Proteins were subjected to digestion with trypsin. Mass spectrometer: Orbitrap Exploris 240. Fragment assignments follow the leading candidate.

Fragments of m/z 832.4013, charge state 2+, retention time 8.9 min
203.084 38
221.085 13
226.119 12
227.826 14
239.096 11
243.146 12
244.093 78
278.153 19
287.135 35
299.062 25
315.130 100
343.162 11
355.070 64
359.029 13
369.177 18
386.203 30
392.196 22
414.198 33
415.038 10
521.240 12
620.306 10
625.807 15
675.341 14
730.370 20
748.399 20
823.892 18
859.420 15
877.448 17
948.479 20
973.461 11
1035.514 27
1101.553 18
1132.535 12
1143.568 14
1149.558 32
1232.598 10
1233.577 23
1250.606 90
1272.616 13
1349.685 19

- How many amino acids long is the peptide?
  16 residues.

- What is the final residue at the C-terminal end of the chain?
  Methionine, M.

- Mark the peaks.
  278.153 = y2 +KM, 392.196 = y3 +N, 521.240 = y4 +E, 620.306 = y5 +V, 748.399 = y6 +K, 877.448 = y7 +E, 948.479 = y8 +A, 1035.514 = y9 +S, 1149.558 = y10 +N, 1250.606 = y11 +T, 625.807 = y11²⁺, 1349.685 = y12 +V, 675.341 = y12²⁺, 244.093 = b3 +AGD, 315.130 = b4 +A, 414.198 = b5 +V, 1143.568 = b12, 1272.616 = b13 +E, 1132.535 = y10-NH3, 1232.598 = y11-H2O, 1233.577 = y11-NH3, 287.135 = a4, 386.203 = a5, 823.892 = parent-NH3²⁺, 243.146 = internal NK, 343.162 = internal VEN

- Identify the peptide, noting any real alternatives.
  AGDAVTNSAEKVENKM 99%

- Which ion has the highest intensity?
  m/z 315.130 is assigned as b4, that is, the first 4 residues (AGDA), charge 1+.

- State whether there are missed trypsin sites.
  It contains 2, located after K11 and K15.

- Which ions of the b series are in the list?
  b3, b4, b5, b12 and b13.